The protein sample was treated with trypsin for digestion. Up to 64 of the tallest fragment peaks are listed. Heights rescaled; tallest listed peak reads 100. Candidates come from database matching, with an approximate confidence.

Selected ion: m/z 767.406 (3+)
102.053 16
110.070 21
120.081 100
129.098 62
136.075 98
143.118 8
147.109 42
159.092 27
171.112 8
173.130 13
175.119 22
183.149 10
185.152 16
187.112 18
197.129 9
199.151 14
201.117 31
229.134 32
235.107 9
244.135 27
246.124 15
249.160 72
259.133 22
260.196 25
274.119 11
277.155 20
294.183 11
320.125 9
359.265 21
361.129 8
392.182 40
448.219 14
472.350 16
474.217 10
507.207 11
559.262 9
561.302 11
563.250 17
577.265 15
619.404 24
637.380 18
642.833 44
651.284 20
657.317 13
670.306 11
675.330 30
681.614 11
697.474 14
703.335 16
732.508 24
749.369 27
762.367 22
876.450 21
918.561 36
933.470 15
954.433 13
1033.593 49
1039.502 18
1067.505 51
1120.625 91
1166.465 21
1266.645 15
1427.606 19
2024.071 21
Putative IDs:
1. IYDIDKDGFISN(deam)GELFIVLK	very high, 99%
Modifications: deamidation on N12
Chemical formula: C108H166N22O33
Calculated monoisotopic mass: 2299.1988 Da
Explained intensity: 44%
Cleavages seen: 10 of 19
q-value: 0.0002
Precursor neutral mass: 2299.196 Da
Residues the ladder does not order: I1-Y2, I4-F9, G13-E14, L15-F16, L19-K20
Annotation: 120.081 = imm F, 136.075 = imm Y, 249.160 = a2, 260.196 = y2, 277.155 = b2, 320.125 = int DGF, 359.265 = y3, 392.182 = b3, 448.219 = int KDGF, 472.350 = y4, 507.207 = int YDID, 732.508 = y6, 918.561 = y8, 1033.593 = y9, 1067.505 = b9, 1120.625 = y10, 2024.071 = y18